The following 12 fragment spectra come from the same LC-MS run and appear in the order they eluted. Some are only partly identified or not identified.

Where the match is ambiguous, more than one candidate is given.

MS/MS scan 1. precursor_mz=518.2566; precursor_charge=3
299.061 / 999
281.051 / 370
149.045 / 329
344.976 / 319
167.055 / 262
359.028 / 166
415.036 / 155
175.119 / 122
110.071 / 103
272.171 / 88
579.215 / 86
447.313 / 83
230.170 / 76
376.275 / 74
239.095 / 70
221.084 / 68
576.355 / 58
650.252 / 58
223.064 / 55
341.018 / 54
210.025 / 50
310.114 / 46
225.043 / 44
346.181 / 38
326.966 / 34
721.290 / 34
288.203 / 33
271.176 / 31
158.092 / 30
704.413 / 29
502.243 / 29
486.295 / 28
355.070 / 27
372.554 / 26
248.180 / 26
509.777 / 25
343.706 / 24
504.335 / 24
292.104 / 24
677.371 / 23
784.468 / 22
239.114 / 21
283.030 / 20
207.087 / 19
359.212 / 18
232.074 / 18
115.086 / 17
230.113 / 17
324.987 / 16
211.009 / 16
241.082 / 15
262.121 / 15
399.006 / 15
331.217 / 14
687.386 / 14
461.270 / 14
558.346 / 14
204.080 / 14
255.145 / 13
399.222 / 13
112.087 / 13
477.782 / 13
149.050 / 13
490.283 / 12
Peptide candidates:
1. HGDPGDAAQQEAK[TMT6plex] [0.90]
Formula: C61[13C]4H102N19[15N]O24
Explained intensity: 16%
Explained peaks:
y1	376.275
y2	447.313
y3	576.355
y4	704.413
b3	310.114
b6	579.215
b7	650.252
b8	721.290
y3-H2O	558.346
y4-NH3	687.386
y4-H2O(2+)	343.706
b3-H2O	292.104
imm(H)	110.071
intact tag	230.170

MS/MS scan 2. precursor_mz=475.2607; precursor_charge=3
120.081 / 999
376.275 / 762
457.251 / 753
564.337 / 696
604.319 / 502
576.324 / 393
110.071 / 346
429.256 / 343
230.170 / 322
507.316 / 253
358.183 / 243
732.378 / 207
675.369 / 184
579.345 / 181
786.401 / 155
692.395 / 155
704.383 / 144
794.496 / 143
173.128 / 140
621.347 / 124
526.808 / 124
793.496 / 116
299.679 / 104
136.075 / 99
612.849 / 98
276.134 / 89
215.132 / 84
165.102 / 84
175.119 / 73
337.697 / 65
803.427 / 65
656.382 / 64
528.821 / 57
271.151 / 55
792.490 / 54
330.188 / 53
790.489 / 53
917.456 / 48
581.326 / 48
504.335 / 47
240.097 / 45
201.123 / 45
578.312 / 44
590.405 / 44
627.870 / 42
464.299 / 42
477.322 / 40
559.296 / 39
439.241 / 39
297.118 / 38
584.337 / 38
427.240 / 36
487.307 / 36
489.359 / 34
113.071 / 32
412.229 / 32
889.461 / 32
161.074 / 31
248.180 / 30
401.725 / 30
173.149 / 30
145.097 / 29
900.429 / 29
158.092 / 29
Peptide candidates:
1. RNSVFQQGMK[TMT6plex] [0.99]
Formula: C58[13C]4H103N18[15N]O17S
Explained intensity: 68%
Explained peaks:
y1	376.275
y2	507.316
y3	564.337
y4	692.395
b2	271.151
b3	358.183
b4	457.251
b5	604.319
b6	732.378
b8	917.456
y4-NH3	675.369
y5-NH3	803.427
b4-H2O	439.241
b8-NH3	900.429
a3	330.188
a4	429.256
a5	576.324
a6	704.383
a8	889.461
FQ internal	276.134
imm(F)	120.081
intact tag	230.170

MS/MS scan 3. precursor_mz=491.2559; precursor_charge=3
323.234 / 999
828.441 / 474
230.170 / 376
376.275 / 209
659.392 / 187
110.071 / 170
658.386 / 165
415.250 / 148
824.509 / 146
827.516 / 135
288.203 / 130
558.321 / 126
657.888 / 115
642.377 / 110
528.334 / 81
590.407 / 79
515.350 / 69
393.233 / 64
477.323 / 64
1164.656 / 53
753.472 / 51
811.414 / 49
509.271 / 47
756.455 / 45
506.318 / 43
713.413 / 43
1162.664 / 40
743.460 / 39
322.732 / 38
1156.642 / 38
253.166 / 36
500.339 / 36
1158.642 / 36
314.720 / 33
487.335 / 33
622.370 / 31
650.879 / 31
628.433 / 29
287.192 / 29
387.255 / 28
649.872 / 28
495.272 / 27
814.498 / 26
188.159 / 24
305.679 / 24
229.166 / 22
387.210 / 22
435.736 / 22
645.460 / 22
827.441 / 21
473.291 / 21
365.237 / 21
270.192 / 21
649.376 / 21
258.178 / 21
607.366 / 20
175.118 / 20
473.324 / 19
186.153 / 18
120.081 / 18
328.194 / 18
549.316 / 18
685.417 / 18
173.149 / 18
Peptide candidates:
1. HK[TMT6plex]DYPFHAEV [0.25]
Explained peaks:
b3(2+)	305.679
b4(2+)	387.210
b5(2+)	435.736
b6(2+)	509.271
b2-H2O	477.323
imm(H)	110.071
imm(F)	120.081
intact tag	230.170

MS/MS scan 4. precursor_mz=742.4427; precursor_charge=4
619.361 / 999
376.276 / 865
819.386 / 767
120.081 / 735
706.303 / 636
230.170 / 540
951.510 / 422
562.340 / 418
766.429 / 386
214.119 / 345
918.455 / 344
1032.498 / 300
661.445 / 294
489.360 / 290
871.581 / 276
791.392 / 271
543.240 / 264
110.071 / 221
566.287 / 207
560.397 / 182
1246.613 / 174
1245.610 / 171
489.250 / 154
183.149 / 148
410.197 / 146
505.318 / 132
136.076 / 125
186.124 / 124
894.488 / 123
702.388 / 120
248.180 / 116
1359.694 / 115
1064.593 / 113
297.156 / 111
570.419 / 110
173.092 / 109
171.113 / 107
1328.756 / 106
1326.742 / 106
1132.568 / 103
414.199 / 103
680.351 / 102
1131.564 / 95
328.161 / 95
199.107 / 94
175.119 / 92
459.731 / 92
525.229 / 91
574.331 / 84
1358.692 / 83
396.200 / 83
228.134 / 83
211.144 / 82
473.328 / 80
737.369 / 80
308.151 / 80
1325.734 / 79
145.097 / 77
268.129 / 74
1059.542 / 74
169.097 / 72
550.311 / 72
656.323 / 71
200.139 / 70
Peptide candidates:
1. TAAC[Carbamidomethyl]LAAGNTVVIK[TMT6plex]PAQVTPLTALK[TMT6plex] [0.90]
Formula: C127[13C]8H234N32[15N]2O37S
Explained intensity: 20%
Explained peaks:
y1	376.276
y2	489.360
y3	560.397
y4	661.445
y6	871.581
b2	173.092
a2	145.097
intact tag	230.170

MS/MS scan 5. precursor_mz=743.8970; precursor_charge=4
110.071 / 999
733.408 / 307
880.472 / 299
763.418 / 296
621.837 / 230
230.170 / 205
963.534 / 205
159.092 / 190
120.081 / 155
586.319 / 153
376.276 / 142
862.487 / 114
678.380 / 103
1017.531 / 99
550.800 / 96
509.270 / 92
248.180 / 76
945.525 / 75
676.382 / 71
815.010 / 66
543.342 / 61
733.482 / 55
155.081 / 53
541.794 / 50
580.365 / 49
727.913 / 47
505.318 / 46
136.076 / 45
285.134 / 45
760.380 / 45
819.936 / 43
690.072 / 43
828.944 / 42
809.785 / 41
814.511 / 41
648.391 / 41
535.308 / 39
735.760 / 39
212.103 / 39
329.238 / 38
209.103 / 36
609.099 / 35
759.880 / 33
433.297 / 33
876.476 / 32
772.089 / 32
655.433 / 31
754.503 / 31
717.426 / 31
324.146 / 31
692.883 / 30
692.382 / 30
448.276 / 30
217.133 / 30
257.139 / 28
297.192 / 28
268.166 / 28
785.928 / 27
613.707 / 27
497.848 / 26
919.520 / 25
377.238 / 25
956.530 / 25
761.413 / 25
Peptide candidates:
1. [TMT6plex]-FASLDVTHAALVN[Deamidated]SLWHFGGNEK[TMT6plex] [0.95]
Formula: C131[13C]8H208N32[15N]2O38
Explained intensity: 80%
Explained peaks:
y1	376.276
y2	505.318
y4	676.382
y5	733.408
y6	880.472
y7	1017.531
y7(2+)	509.270
y11(2+)	759.880
b1	377.238
b2	448.276
b3	535.308
b4	648.391
b5	763.418
b6	862.487
b7	963.534
b8(2+)	550.800
b9(2+)	586.319
b10(2+)	621.837
b11(2+)	678.380
b12(2+)	727.913
b14(2+)	828.944
b7-H2O	945.525
b8-H2O(2+)	541.794
b14-H2O(2+)	819.936
b15-H2O(2+)	876.476
HA internal	209.103
HF-CO internal	257.139
HF internal	285.134
WH internal	324.146
imm(H)	110.071
imm(F)	120.081
imm(W)	159.092
intact tag	230.170
y11(2+) M+1	760.380

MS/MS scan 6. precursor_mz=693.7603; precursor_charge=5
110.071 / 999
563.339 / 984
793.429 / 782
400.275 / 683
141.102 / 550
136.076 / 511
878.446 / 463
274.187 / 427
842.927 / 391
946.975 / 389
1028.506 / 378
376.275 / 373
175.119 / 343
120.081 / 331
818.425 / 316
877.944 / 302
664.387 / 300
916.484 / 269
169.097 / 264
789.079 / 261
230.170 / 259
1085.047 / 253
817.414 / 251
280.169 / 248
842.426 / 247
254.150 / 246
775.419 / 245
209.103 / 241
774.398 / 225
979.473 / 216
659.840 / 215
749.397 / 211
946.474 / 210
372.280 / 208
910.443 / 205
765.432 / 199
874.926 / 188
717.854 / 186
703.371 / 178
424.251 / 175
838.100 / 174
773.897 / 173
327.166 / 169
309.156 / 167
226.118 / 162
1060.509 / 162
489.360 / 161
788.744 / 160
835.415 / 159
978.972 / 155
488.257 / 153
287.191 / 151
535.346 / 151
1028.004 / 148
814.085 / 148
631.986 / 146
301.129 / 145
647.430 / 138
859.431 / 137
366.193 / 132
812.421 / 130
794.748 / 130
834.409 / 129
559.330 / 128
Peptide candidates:
1. [TMT6plex]-GIYETPAGTILYHAHLDIEAFTM[Oxidation]DREVR selected as M+1 [0.75]
Explained peaks:
y1	175.119
y2	274.187
y4	559.330
y4(2+)	280.169
b1	287.191
b2	400.275
b3	563.339
b5	793.429
a2	372.280
a3	535.346
a5	765.432
PAG internal	226.118
TPAG internal	327.166
imm(H)	110.071
imm(F)	120.081
imm(Y)	136.076
intact tag	230.170

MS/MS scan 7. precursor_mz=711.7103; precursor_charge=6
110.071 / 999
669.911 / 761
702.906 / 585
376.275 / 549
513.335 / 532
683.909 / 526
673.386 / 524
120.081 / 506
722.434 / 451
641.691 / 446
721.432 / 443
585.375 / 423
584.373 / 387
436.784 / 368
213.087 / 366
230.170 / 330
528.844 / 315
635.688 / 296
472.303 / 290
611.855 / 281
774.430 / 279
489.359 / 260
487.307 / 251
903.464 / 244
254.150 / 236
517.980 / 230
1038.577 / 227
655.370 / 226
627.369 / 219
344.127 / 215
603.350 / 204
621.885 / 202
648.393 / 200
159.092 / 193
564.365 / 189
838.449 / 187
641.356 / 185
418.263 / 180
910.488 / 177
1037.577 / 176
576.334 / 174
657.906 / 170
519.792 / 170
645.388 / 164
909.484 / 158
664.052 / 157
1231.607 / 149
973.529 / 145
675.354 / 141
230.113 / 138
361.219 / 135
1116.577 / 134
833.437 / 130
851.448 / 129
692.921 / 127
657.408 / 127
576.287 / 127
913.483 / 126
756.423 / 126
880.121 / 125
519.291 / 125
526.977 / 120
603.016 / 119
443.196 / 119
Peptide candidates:
1. [TMT6plex]-ISGWTQALPDMVVSHLFGK[TMT6plex]EEIHN[Deamidated]NVEVVHTYR [0.80]
Explained peaks:
y4	576.287
y5	675.354
y7	903.464
y9	1116.577
y10	1231.607
y20(3+)	880.121
b3	487.307
b4	673.386
b5	774.430
b7	973.529
b4-H2O	655.370
b5-H2O	756.423
a4	645.388
PDM internal	344.127
PDMV internal	443.196
imm(H)	110.071
imm(F)	120.081
imm(W)	159.092
intact tag	230.170

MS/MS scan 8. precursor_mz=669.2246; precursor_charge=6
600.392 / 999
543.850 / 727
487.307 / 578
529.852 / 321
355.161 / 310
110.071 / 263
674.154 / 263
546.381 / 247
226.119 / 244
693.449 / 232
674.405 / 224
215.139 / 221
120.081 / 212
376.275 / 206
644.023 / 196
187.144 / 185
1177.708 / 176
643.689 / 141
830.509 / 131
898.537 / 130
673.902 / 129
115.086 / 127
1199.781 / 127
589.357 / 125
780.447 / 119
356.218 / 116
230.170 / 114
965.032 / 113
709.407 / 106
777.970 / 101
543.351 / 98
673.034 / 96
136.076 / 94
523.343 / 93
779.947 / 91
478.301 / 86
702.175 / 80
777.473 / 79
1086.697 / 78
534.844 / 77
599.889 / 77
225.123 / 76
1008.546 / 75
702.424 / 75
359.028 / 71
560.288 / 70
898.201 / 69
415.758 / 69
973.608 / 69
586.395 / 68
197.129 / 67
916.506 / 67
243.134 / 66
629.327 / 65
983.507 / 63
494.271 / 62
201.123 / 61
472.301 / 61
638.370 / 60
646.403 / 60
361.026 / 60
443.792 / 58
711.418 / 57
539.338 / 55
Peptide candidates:
1. [TMT6plex]-K[TMT6plex]GELSIIPQEITLLSPC[Carbamidomethyl]LHMLPHLHFGLK[TMT6plex] selected as M+1 [0.99]
Formula: C177[13C]12H309N42[15N]3O45S2
Explained intensity: 72%
Explained peaks:
y1	376.275
y3	546.381
y4	693.449
y5	830.509
y5(2+)	415.758
y6(2+)	472.301
y8	1177.708
y8(2+)	589.357
y10(2+)	711.418
y11(2+)	779.947
y13(2+)	916.506
y14(2+)	965.032
y14(3+)	643.689
y15(2+)	1008.546
b4(2+)	443.792
b5	973.608
b5(2+)	487.307
b6	1086.697
b6(2+)	543.850
b7	1199.781
b7(2+)	600.392
b10(2+)	777.473
b5-H2O(2+)	478.301
b6-H2O(2+)	534.844
IT-CO internal	187.144
IT-H2O internal	197.129
LS internal	201.123
IT internal	215.139
EL-H2O internal	225.123
PQ internal	226.119
EL internal	243.134
PQE internal	355.161
imm(H)	110.071
imm(F)	120.081
intact tag	230.170
y14(3+) M+1	644.023
b10(2+) M+1	777.970
y11(2+) M+1	780.447

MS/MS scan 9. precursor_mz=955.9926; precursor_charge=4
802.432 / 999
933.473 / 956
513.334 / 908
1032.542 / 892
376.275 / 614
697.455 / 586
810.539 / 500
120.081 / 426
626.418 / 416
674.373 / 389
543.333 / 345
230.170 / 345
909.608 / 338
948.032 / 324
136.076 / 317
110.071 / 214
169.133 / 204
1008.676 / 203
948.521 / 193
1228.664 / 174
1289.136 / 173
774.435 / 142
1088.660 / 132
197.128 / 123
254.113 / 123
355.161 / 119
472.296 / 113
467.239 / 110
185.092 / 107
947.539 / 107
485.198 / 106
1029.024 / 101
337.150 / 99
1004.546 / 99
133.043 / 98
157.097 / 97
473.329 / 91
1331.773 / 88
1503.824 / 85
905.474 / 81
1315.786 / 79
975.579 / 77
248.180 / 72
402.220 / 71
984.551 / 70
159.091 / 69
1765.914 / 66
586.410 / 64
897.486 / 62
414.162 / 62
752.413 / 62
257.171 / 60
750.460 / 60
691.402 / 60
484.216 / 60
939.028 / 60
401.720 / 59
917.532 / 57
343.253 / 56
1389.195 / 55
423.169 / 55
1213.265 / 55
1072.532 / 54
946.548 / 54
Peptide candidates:
1. [TMT6plex]-IEAMQMVPVP[Oxidation]SSTFGSFFDGDC[Carbamidomethyl]YVVLAIHK[TMT6plex] selected as M+1 [0.85]
Formula: C168[13C]8H269N37[15N]2O49S3
Explained intensity: 77%
Explained peaks:
y1	376.275
y2	513.334
y2(2+)	257.171
y3	626.418
y4	697.455
y5	810.539
y6	909.608
y7	1008.676
y9	1331.773
y11	1503.824
y11(2+)	752.413
y13	1765.914
y16(2+)	1029.024
b1	343.253
b2	472.296
b3	543.333
b4	674.373
b5	802.432
b6	933.473
b7	1032.542
b9	1228.664
a5	774.435
a6	905.474
a7	1004.546
VP-CO internal	169.133
VP internal	197.128
C[Carbamidomethyl]YV internal	423.169
imm(H)	110.071
imm(F)	120.081
imm(C(cam))	133.043
imm(Y)	136.076
intact tag	230.170

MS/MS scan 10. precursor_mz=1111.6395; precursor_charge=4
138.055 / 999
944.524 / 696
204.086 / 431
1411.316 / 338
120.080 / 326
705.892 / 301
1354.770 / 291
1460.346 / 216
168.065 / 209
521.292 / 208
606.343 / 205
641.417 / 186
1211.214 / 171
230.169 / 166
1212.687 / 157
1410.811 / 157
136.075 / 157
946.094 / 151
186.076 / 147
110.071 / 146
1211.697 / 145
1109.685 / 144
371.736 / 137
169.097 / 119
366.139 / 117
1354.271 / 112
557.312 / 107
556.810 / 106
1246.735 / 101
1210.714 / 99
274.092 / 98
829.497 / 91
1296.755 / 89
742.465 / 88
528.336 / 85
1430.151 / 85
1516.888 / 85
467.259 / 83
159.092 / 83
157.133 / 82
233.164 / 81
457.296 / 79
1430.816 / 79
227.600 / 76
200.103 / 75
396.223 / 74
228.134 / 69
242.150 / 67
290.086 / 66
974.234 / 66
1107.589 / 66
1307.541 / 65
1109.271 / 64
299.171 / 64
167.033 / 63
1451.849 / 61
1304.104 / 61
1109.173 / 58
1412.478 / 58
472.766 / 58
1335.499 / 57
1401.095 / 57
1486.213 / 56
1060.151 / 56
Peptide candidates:
1. [TMT6plex]-GVAALTSDPAVQAIVLDTASDVLDK[TMT6plex]ASSLIEEAK[TMT6plex]K[TMT6plex] selected as M+1 [0.90]
Formula: C185[13C]16H341N43[15N]4O63
Explained intensity: 39%
Explained peaks:
y11(2+)	946.094
y13(2+)	1060.151
y14(2+)	1109.685
y16(2+)	1210.714
y18(2+)	1296.755
y19(2+)	1354.271
y20(2+)	1410.811
y21(2+)	1460.346
y22(2+)	1516.888
b3	457.296
b4	528.336
b5	641.417
b6	742.465
b7	829.497
b8	944.524
VAA internal	242.150
AVQ internal	299.171
PAVQ internal	396.223
PAVQA internal	467.259
intact tag	230.169
y16(2+) M+1	1211.214
y19(2+) M+1	1354.770
y20(2+) M+1	1411.316

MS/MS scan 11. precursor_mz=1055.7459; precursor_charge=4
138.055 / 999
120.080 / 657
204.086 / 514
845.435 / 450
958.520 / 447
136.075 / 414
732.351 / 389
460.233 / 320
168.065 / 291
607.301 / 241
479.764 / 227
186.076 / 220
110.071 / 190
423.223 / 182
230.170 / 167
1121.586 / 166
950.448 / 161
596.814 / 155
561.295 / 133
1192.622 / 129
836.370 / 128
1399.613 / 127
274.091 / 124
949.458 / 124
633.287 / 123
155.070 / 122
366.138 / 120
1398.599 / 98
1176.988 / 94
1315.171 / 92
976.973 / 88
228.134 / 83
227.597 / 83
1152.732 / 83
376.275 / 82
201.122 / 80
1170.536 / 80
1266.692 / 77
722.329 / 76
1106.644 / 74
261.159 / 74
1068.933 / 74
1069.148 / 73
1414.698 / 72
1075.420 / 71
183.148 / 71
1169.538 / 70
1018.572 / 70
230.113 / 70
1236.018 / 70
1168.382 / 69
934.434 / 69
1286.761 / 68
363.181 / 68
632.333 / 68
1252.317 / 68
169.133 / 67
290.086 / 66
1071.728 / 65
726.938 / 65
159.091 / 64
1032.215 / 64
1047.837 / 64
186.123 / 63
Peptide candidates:
1. [TMT6plex]-DC[Carbamidomethyl]AGVILYAAEC[Carbamidomethyl]ATQVALDGIQC[Carbamidomethyl]LGGN[Deamidated]GYINDFPMGR [0.85]
Formula: C178[13C]4H284N47[15N]O59S4
Explained intensity: 43%
Explained peaks:
y3	363.181
y4	460.233
y5	607.301
y6	722.329
y7	836.370
y8	949.458
y10	1169.538
y13	1398.599
b4	633.287
b5	732.351
b6	845.435
b7	958.520
b8	1121.586
b9	1192.622
AGV internal	228.134
imm(F)	120.080
imm(Y)	136.075
intact tag	230.170
y10 M+1	1170.536
y13 M+1	1399.613

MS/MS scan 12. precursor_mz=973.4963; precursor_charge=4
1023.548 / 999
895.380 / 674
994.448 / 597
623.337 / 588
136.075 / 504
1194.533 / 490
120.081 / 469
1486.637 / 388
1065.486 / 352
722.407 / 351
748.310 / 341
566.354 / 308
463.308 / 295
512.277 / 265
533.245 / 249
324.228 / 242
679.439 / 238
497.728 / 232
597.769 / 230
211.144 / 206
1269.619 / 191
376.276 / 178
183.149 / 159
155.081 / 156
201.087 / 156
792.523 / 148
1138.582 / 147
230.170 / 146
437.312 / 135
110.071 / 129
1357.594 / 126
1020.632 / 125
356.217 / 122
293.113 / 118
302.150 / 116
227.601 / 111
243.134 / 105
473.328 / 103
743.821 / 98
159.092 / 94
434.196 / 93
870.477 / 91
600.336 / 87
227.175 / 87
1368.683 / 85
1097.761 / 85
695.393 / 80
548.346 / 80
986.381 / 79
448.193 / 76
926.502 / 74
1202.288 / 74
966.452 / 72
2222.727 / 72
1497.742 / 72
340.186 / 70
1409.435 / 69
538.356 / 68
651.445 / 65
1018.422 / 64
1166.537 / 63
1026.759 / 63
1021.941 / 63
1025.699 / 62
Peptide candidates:
1. [TMT6plex]-QC[Carbamidomethyl]DDFVAEYEP[Oxidation]LLLEILVEVMDPGFVC[Carbamidomethyl]SK[TMT6plex] selected as M+1 [0.75]
2. [TMT6plex]-QC[Carbamidomethyl]DDFVAEYEPLLLEILVEVM[Oxidation]DPGFVC[Carbamidomethyl]SK[TMT6plex] selected as M+1 [0.10]
Explained peaks under the best match:
y1	376.276
y2	463.308
y3	623.337
y4	722.407
y6	926.502
y7	1023.548
y7(2+)	512.277
y8	1138.582
y9	1269.619
y10	1368.683
y11	1497.742
b4	748.310
b5	895.380
b6	994.448
b7	1065.486
b8	1194.533
b9	1357.594
b10	1486.637
a6	966.452
a8	1166.537
PG internal	155.081
AE internal	201.087
LL internal	227.175
LE internal	243.134
EY internal	293.113
PGF internal	302.150
LLE internal	356.217
imm(F)	120.081
imm(Y)	136.075
intact tag	230.170

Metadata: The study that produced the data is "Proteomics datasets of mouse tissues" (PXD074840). Sample: Mus musculus. Tissue-resolved proteome and N-glycoproteome atlas of adult male and female C57BL/6N mice across many tissues. Each tissue was analysed as a TMT 11-plex set of five males and five females plus a pooled reference. The sample: strain: C57BL/6N; sex: male and female mixed in TMT set. The digesting enzyme was trypsin. Instrument = Orbitrap Exploris 240; fragmentation = HCD.